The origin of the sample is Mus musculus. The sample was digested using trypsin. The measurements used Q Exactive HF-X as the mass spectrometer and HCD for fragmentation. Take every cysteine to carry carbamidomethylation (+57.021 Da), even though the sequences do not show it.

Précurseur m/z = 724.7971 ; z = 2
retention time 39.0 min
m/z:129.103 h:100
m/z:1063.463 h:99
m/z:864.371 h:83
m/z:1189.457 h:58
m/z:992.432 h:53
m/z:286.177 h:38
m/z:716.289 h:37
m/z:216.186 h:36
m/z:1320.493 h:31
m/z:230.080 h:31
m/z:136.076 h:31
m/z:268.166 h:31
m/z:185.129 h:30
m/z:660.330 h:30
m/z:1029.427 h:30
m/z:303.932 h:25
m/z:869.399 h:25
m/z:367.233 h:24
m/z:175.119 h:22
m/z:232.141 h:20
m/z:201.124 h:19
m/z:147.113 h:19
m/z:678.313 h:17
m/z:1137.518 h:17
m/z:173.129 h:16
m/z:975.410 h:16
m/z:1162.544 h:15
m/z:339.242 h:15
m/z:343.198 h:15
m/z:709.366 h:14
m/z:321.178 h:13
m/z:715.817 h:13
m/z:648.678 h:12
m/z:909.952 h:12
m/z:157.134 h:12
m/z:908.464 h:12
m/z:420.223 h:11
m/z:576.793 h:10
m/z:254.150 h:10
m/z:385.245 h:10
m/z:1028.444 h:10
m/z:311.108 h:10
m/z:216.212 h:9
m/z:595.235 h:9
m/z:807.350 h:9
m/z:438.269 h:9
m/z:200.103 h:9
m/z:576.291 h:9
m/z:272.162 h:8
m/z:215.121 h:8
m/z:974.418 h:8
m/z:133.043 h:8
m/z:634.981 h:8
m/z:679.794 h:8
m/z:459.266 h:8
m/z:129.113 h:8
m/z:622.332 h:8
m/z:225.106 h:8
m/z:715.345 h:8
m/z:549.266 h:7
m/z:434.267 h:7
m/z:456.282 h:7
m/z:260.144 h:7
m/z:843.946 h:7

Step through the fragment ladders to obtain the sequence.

The precursor's neutral mass is 1447.580 Da, given m/z 724.7971 and charge 2+.

y ions in order from the C-terminus, measured from water plus a proton (19.018):
y1 175.119: +156.101 = R
y2 232.141: +57.022 = G
y4 459.266: +227.125 = possibly A + R, or L/I + N, or Q + V
y5 622.332: +163.066 = Y
y6 709.366: +87.034 = S
y7 869.399: +160.033 = C(+57.02)
y8 1029.427: +160.028 = C(+57.02)
y9 1189.457: +160.030 = C(+57.02)
y10 1320.493: +131.036 = M
What remains between the final y ion and the whole peptide (MH+)? 128.09 = K

These singly charged ions give only part of the sequence: KMCCCSY<gap 227.125>GR.

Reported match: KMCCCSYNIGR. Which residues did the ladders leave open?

NI weighs 227.127, for the gap of 227.125.
The peptide's calculated mass is 1447.583 Da.

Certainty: 0.99
Peak assignments: y1 at 175.119; y2 at 232.141; y4 at 459.266; y5 at 622.332; y6 at 709.366; y7 at 869.399; y8 at 1029.427; y9 at 1189.457; y9++ at 595.235; y10 at 1320.493; b2 at 260.144; precursor-NH3++ at 716.289; imm R at 129.113; imm C(cam) at 133.043; imm Y at 136.076
Likely also present: LATVAQGEEESASR, charge 2, m/z 724.36; its peaks: b2 at 185.129; b3 at 286.177; b4 at 385.245; y4 at 420.223; b5 at 456.282; y5 at 549.266; y7 at 807.350; y8 at 864.371; y9 at 992.432; y10 at 1063.463; y11 at 1162.544